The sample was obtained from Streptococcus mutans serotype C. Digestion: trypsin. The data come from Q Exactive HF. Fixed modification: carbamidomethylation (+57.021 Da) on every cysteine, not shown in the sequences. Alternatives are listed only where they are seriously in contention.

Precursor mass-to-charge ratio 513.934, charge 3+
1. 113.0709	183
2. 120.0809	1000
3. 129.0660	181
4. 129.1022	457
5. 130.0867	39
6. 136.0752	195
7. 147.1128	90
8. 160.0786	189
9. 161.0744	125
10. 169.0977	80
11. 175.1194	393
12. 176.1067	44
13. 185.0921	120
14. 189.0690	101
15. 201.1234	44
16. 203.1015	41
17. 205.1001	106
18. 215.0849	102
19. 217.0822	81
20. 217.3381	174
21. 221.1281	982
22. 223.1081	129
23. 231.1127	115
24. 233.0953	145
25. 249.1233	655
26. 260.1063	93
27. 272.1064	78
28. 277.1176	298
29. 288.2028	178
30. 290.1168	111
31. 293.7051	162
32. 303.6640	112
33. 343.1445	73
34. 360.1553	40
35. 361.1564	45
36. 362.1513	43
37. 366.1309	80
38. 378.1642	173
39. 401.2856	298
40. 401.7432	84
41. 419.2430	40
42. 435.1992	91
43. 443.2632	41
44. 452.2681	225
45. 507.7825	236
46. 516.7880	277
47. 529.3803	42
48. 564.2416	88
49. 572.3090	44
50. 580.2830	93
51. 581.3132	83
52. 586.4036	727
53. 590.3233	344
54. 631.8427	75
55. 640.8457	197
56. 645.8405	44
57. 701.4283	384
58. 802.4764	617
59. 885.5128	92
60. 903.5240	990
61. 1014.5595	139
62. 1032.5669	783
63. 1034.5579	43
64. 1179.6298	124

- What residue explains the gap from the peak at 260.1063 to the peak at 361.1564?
  Between the peaks lies a gap of 101.0501, matching threonine (T), for which the residue mass is 101.0477.

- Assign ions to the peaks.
  120.0809 = imm F; 903.5240 = y8; 221.1281 = internal TF-28; 1032.5669 = y9; 586.4036 = y5; 249.1233 = internal TF; 802.4764 = y7; 175.1194 = y1; 701.4283 = y6; 590.3233 = y10^2; 277.1176 = internal FE; 401.2856 = y3; 516.7880 = y9^2; 507.7825 = y9-18^2; 452.2681 = y8^2; 640.8457 = y11^2; 129.0660 = b2; 288.2028 = y2; 378.1642 = internal TFE; 293.7051 = y5^2; 233.0953 = internal MT; 1014.5595 = y9-18; 161.0744 = internal GM-28; 1179.6298 = y10; 185.0921 = internal TT-18; 231.1127 = internal TF-18; 290.1168 = internal GMT; 205.1001 = internal MT-28; 215.0849 = internal MT-18; 189.0690 = internal GM; 260.1063 = b3; 885.5128 = y8-18; 401.7432 = y7^2; 581.3132 = y10-18^2; 217.0822 = internal TD; 272.1064 = internal GMT-18; 631.8427 = y11-18^2; 343.1445 = b4-18; 361.1564 = b4; 529.3803 = y4; 443.2632 = y8-18^2; 203.1015 = internal TT; 360.1553 = internal TFE-18

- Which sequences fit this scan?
  AGMTFETTDGKLIR - confident, 99%

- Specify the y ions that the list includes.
  y1, y2, y3, y4, y5, y6, y7, y8, y9, y10 and y11.

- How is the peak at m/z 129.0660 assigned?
  At m/z 129.0660: b2, corresponding to the first 2 residues (AG), charge 1+.

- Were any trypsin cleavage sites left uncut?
  1 missed, following K11.

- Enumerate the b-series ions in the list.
  b2, b3 and b4.